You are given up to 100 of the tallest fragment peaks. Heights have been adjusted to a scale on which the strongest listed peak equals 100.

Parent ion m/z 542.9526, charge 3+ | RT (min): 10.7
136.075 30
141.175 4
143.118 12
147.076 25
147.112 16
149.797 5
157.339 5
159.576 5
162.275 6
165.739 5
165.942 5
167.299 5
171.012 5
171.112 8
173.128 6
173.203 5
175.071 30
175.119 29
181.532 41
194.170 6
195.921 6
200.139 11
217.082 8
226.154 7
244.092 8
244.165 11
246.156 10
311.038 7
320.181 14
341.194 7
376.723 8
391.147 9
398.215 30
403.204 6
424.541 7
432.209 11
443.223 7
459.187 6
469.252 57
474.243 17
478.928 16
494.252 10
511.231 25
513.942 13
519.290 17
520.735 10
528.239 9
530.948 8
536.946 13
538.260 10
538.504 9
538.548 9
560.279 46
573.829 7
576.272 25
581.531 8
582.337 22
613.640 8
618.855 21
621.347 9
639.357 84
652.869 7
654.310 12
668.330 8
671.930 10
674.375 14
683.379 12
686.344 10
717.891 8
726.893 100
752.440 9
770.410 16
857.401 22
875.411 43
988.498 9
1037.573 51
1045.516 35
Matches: {"SSSEAKPTSLGLAGGHK": "very strong"}
Elemental formula: C68H115N21O25
Calculated monoisotopic mass: 1625.8373 Da
Error: -0.8 ppm
Matched intensity: 59%
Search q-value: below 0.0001
From protein: Protein capicua homolog (CIC, Q96RK0)
Organism: Homo sapiens
Measured neutral mass: 1625.836 Da
Matched peaks:
143.118,internal-LG-CO
147.076,a2
147.112,y1
171.112,internal-LG
175.071,b2
200.139,internal-AK
217.082,internal-SE
226.154,internal-KP
244.092,b3-H2O
320.181,y7^2+
341.194,y3
376.723,y8^2+
391.147,b4
398.215,y4
469.252,y5
513.942,y16^3+
519.290,y11^2+
536.946,prec-H2O^3+
582.337,y6
618.855,y13^2+
639.357,y7
674.375,y14-H2O^2+
683.379,y14^2+
717.891,y15-H2O^2+
726.893,y15^2+
752.440,y8
770.410,y16^2+
857.401,b9-H2O
875.411,b9
988.498,b10
1037.573,y11
1045.516,b11

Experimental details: The specimen is from Homo sapiens. The digesting enzyme was trypsin. Instrument = Orbitrap Fusion Lumos; fragmentation = HCD.